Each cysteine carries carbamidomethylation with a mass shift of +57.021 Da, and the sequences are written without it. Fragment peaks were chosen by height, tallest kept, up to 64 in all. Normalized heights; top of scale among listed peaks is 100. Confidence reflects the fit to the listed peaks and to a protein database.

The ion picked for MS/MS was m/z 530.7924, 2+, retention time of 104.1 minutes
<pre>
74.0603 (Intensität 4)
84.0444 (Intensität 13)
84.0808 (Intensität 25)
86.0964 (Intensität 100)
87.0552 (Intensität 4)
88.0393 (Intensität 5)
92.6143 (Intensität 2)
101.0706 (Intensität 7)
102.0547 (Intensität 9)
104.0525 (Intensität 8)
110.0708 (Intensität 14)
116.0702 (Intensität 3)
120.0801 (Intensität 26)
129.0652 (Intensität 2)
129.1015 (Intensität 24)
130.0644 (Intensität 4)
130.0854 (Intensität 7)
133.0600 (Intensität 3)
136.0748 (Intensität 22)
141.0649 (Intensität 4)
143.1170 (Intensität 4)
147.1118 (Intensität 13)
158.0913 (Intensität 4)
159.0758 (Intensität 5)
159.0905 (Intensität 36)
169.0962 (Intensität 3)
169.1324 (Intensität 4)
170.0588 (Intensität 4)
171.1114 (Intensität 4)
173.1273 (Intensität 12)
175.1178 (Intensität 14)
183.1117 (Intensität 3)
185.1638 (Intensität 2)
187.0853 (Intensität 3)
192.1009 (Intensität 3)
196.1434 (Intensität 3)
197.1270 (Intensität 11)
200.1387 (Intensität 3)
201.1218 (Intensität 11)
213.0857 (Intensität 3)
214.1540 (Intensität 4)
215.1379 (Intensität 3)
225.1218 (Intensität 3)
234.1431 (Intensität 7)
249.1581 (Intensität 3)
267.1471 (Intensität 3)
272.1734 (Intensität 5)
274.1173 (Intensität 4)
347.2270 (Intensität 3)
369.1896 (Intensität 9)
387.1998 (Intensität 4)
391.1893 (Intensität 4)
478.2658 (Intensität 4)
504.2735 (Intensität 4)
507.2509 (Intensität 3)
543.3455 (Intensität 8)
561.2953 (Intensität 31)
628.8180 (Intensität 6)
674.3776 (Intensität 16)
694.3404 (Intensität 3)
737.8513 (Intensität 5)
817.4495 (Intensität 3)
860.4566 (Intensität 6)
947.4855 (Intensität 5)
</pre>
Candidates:
#1 LSWLGISER (0.99)
Modifications: none
Monoisotopic mass: 1059.5713 Da
Mass error: -1.0 ppm
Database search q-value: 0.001
Stretches of unproven order: S7-E8
Matched peaks:
* 175.1178 = y1
* 391.1893 = y3
* 504.2735 = y4
* 561.2953 = y5
* 674.3776 = y6
* 860.4566 = y7
* 947.4855 = y8
* 201.1218 = b2
* 387.1998 = b3
* 158.0913 = y1-NH3
* 183.1117 = b2-H2O
* 369.1896 = b3-H2O
* 173.1273 = a2
* 143.1170 = int LG-CO
* 171.1114 = int LG
* 274.1173 = int SW
* 84.0444 = Imm-E-H2O
* 86.0964 = Imm-L/I
* 102.0547 = Imm-E
* 159.0905 = Imm-W

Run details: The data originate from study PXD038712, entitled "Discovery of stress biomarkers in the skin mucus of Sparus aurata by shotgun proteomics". The sample under study is from Sparus aurata. Conditions of this sample: material: skin mucus; treatment: repeated net-handling. Protease for the digest: trypsin. The mass spectrometer was Q Exactive.